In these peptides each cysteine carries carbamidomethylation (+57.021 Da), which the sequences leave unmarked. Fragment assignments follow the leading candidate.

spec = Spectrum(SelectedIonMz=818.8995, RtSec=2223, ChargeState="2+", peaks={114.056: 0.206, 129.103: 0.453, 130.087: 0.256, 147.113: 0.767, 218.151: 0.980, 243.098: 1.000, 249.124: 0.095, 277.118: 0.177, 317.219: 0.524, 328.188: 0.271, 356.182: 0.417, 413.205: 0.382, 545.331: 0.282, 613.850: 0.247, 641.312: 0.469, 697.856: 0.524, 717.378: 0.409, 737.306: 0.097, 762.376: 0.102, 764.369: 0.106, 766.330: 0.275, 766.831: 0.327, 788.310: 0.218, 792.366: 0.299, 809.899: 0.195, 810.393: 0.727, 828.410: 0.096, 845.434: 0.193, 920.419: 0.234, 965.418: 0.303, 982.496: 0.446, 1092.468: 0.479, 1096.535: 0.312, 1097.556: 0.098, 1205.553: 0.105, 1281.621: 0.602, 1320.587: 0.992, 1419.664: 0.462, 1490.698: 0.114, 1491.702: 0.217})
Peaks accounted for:
114.056 → b1
129.103 → y1-H2O
130.087 → y1-NH3
147.113 → y1
218.151 → y2
243.098 → b2
317.219 → y3
328.188 → a3
356.182 → b3
413.205 → b4
545.331 → y5
641.312 → y12²⁺
697.856 → y13²⁺
717.378 → y7
762.376 → y14²⁺
764.369 → a7
792.366 → b7
809.899 → prec-H2O²⁺
810.393 → prec-NH3²⁺
828.410 → y8-NH3
845.434 → y8
920.419 → b8
982.496 → y9
1092.468 → b10
1096.535 → y10
1205.553 → b11
1281.621 → y12
1320.587 → b12
1419.664 → b13
1490.698 → b14
Potential peptides:
1. (+42.01)-AEIGQNHQGDLDVAK: firm, 99%
Formula: C68H109N21O26; Theoretical neutral mass: 1635.7853 Da; Precursor error: -0.5 ppm; Protein match: N-acetylneuraminate-9-phosphate synthase (NANS, Q9NR45); Measured neutral mass: 1635.784 Da; Order not shown by the fragments: G9-D10

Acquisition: Organism(s): Homo sapiens. These are HCD spectra.